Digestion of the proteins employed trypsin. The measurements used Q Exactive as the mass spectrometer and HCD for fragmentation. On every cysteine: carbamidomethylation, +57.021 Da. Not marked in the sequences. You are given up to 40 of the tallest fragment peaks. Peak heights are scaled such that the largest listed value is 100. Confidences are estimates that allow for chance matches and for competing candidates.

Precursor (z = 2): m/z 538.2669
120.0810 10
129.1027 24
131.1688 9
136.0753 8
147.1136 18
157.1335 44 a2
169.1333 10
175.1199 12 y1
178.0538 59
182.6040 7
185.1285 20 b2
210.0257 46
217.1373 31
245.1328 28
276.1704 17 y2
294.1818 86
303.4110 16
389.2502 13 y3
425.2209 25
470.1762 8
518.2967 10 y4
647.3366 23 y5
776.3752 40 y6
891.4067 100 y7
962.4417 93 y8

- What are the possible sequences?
  IADEEELTR (confidence 0.99)